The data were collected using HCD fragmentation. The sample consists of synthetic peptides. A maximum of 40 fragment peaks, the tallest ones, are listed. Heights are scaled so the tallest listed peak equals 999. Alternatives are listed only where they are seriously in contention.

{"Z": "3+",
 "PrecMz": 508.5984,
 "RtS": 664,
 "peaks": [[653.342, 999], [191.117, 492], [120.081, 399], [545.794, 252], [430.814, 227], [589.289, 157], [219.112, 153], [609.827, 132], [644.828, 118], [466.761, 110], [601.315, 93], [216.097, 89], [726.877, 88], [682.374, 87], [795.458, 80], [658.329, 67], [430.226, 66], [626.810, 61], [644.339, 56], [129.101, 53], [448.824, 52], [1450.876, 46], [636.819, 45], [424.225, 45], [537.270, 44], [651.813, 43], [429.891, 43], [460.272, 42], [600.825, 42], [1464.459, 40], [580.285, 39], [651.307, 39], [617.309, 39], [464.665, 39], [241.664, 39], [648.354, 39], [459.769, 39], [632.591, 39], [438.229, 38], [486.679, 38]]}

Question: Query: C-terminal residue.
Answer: The residue is lysine (K).

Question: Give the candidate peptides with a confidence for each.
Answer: AFSQSAHLNQHRK
Match confidence: firm, 99%

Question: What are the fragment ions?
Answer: F immonium = 120.081 | y1-H2O = 129.101 | a2 = 191.117 | internal SQ = 216.097 | b2 = 219.112 | y7 2+ = 466.761 | y9 2+ = 545.794 | y10-H2O 2+ = 600.825 | y10-NH3 2+ = 601.315 | y10 2+ = 609.827 | y11-H2O 2+ = 644.339 | y11-NH3 2+ = 644.828 | y11 2+ = 653.342 | y5 = 682.374 | y12 2+ = 726.877 | y6 = 795.458

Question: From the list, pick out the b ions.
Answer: b2.

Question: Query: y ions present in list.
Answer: y5, y6, y7, y9, y10, y11 and y12.